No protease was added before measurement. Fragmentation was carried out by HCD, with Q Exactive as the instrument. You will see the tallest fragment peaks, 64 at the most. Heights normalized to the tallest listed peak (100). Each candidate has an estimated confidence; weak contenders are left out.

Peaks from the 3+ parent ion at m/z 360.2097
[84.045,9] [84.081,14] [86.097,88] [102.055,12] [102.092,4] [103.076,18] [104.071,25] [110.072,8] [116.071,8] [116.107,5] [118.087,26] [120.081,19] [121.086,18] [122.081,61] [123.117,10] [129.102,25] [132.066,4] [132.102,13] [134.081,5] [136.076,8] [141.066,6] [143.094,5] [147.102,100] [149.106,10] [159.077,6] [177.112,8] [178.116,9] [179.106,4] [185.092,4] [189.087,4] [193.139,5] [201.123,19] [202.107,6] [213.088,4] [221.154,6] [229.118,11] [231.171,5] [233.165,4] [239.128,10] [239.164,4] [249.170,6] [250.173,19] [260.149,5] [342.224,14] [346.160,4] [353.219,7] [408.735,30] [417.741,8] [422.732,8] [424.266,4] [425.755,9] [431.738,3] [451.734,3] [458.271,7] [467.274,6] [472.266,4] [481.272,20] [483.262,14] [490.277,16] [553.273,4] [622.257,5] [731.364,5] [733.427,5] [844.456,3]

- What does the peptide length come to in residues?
  Peptide length = 9 residues.

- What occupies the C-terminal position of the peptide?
  Residue: valine (V).

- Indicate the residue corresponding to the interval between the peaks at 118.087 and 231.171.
  The interval measures 113.084 and matches leucine or isoleucine (L/I), residue mass 113.084.

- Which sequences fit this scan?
  VETDKKFIV - probable, 95%

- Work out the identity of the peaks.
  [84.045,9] [Imm-E-H2O] [84.081,14] [Imm-K-NH3] [86.097,88] [Imm-L/I] [102.055,12] [Imm-E] [102.092,4] [n/a] [103.076,18] [n/a] [104.071,25] [n/a] [110.072,8] [n/a] [116.071,8] [n/a] [116.107,5] [n/a] [118.087,26] [y(1)+] [120.081,19] [Imm-F] [121.086,18] [n/a] [122.081,61] [n/a] [123.117,10] [n/a] [129.102,25] [n/a] [132.066,4] [n/a] [132.102,13] [n/a] [134.081,5] [n/a] [136.076,8] [n/a] [141.066,6] [n/a] [143.094,5] [n/a] [147.102,100] [n/a] [149.106,10] [n/a] [159.077,6] [n/a] [177.112,8] [n/a] [178.116,9] [n/a] [179.106,4] [n/a] [185.092,4] [n/a] [189.087,4] [n/a] [193.139,5] [n/a] [201.123,19] [a(2)+] [202.107,6] [n/a] [213.088,4] [n/a] [221.154,6] [n/a] [229.118,11] [b(2)+] [231.171,5] [y(2)+] [233.165,4] [n/a] [239.128,10] [n/a] [239.164,4] [n/a] [249.170,6] [n/a] [250.173,19] [n/a] [260.149,5] [n/a] [342.224,14] [n/a] [346.160,4] [n/a] [353.219,7] [n/a] [408.735,30] [n/a] [417.741,8] [n/a] [422.732,8] [n/a] [424.266,4] [n/a] [425.755,9] [y(7)++] [431.738,3] [n/a] [451.734,3] [n/a] [458.271,7] [n/a] [467.274,6] [n/a] [472.266,4] [b(8)-H2O++] [481.272,20] [b(8)++] [483.262,14] [n/a] [490.277,16] [y(8)++] [553.273,4] [n/a] [622.257,5] [n/a] [731.364,5] [n/a] [733.427,5] [n/a] [844.456,3] [n/a]

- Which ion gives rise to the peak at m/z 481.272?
  That's b(8)++ at m/z 481.272, in other words the first 8 residues (VETDKKFI), charge 2+.

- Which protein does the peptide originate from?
  Ral GTPase-activating protein subunit alpha-2 (RALGAPA2, Q2PPJ7), residues 1249 to 1257.

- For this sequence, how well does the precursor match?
  +0.2 ppm, based on a calculated m/z of 360.2096.